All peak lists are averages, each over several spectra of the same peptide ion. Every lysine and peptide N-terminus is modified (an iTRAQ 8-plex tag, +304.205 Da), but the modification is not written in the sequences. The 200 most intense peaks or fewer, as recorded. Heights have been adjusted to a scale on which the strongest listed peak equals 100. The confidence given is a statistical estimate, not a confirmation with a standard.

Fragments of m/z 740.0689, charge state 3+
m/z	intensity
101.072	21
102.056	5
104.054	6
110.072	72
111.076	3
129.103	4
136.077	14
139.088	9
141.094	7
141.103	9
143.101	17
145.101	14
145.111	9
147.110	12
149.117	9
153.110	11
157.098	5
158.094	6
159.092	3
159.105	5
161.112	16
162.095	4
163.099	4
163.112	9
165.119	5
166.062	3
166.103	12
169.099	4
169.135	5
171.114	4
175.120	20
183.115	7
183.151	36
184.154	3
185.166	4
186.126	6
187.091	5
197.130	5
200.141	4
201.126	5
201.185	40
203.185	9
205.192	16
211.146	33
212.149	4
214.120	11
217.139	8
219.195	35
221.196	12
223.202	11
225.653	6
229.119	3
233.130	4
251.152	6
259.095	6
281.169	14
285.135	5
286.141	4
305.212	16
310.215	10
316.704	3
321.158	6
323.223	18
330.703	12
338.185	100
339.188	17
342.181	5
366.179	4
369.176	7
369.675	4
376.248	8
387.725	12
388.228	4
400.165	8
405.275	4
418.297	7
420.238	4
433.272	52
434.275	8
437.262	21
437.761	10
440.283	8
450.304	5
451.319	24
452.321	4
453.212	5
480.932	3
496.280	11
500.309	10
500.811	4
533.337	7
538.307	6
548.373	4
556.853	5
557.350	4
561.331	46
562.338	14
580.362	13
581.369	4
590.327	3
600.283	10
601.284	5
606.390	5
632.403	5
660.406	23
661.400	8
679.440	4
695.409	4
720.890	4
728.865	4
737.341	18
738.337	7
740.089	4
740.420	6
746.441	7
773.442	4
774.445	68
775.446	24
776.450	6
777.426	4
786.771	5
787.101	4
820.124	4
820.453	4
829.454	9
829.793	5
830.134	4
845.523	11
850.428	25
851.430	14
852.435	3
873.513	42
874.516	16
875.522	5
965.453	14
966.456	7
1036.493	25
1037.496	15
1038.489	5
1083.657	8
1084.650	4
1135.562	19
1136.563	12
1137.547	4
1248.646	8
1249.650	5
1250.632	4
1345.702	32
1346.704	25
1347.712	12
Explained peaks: 101.072: imm. Q; 110.072: imm. H; 111.076: imm. H iso1; 136.077: imm. Y; 158.094: y1-NH3; 169.135: internal-VP-CO; 171.114: internal-VA; 175.120: y1; 183.151: internal-PL-CO; 184.154: internal-PL-CO iso1; 186.126: internal-VN-CO; 197.130: internal-VP; 201.126: internal-DI-CO; 211.146: internal-PL; 212.149: internal-PL iso1; 214.120: internal-VN; 229.119: internal-DI; 251.152: internal-IH; 285.135: internal-HF; 286.141: internal-VAD; 305.212: intact tag; 310.215: internal-VPL; 321.158: y2-NH3; 338.185: y2; 339.188: y2 iso1; 342.181: internal-QVN; 366.179: internal-DIH; 369.176: y5++; 369.675: y5++ iso1; 400.165: internal-HFD; 405.275: a1; 433.272: b1; 434.275: b1 iso1; 453.212: y3; 496.280: internal-PLVAD; 533.337: a2; 561.331: b2; 562.338: b2 iso1; 600.283: y4; 601.284: y4 iso1; 632.403: a3; 660.406: b3; 661.400: b3 iso1; 737.341: y5; 738.337: y5 iso1; 746.441: a4; 774.445: b4; 775.446: b4 iso1; 776.450: b4 iso2; 829.454: y14++; 845.523: a5; 850.428: y6; 851.430: y6 iso1; 852.435: y6 iso2; 873.513: b5; 874.516: b5 iso1; 875.522: b5 iso2; 965.453: y7; 966.456: y7 iso1; 1036.493: y8; 1037.496: y8 iso1; 1038.489: y8 iso2; 1083.657: b7; 1084.650: b7 iso1; 1135.562: y9; 1136.563: y9 iso1; 1248.646: y10; 1249.650: y10 iso1; 1250.632: y10 iso2; 1345.702: y11; 1346.704: y11 iso1; 1347.712: y11 iso2
Interpretation: QQVNVPLVADIHFDYR [high]
Modifications: only the fixed ones | Intensity explained: 63% | Source protein: 4-hydroxy-3-methylbut-2-en-1-yl diphosphate synthase (flavodoxin) (ispG, P62620)

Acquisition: Material from Escherichia coli was analysed. Fragmented by HCD.